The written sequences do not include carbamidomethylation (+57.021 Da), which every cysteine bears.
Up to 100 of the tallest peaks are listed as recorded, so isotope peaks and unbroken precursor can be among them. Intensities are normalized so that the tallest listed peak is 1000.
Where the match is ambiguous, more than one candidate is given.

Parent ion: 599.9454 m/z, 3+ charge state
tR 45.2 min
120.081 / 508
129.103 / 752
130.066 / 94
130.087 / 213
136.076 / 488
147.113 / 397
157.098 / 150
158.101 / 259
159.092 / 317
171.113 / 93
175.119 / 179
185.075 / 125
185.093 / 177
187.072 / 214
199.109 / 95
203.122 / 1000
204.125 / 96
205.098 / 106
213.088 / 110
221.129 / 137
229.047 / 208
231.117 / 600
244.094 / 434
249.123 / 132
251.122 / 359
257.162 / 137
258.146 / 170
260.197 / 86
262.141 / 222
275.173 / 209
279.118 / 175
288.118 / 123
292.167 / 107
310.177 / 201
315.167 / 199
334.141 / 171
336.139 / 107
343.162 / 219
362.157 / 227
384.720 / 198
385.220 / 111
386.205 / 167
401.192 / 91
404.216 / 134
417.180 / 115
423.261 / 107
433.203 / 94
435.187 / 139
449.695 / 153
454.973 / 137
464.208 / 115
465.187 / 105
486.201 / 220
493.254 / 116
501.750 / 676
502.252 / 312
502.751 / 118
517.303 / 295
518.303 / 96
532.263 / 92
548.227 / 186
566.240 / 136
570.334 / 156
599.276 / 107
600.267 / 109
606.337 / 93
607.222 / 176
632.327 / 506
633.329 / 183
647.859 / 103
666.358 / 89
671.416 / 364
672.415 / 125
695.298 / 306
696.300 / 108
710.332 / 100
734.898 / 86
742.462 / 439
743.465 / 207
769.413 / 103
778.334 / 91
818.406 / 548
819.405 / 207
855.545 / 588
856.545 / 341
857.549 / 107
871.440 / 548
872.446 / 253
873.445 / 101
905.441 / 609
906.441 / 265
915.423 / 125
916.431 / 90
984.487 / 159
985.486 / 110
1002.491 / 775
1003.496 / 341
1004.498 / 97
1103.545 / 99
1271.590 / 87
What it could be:
* MVMFGETPSWDLEQK: 0.99
Monoisotopic mass: 1796.8113 Da | Matched intensity: 59% | Bonds covered: 11 of 14 | Source protein: Tetratricopeptide repeat protein 4 (TTC4, O95801) | Position in protein: 305-319 | Taxon: Homo sapiens | Observed mass: 1796.814 Da | Order not fixed by the main ion series: M1-V2, F4-E6
What each peak is: Imm-F = 120.081, y_1-H2O = 129.103, y_1-NH3 = 130.087, y_1 = 147.113, int PS-CO = 157.098, Imm-W = 159.092, int TP-CO = 171.113, int PS = 185.093, int GE = 187.072, int TP = 199.109, a_2 = 203.122, a_2 isotope = 204.125, int FG = 205.098, b_2 = 231.117, int MF-CO = 251.122, y_2-H2O = 257.162, y_2-NH3 = 258.146, y_2 = 275.173, int MF = 279.118, int GET = 288.118, int FGE = 334.141, int MFG = 336.139, b_3 = 362.157, y_3-H2O = 386.205, y_6-NH3^2+ = 401.192, y_3 = 404.216, int FGET = 435.187, int PSWD = 486.201, y_8^2+ = 501.750, y_8^2+ isotope = 502.252, y_8^2+ 2nd isotope = 502.751, y_4 = 517.303, y_4 isotope = 518.303, y_5 = 632.327, y_5 isotope = 633.329, b_6 = 695.298, b_6 isotope = 696.300, y_12-NH3^2+ = 710.332, b_7-H2O = 778.334, y_6 = 818.406, y_6 isotope = 819.405, y_7 = 905.441, y_7 isotope = 906.441, y_8-H2O = 984.487, y_8-H2O isotope = 985.486, y_8 = 1002.491, y_8 isotope = 1003.496, y_8 2nd isotope = 1004.498, y_9 = 1103.545, y_11-H2O = 1271.590

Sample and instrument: The sample is from Homo sapiens. Ion dissociation was performed by HCD.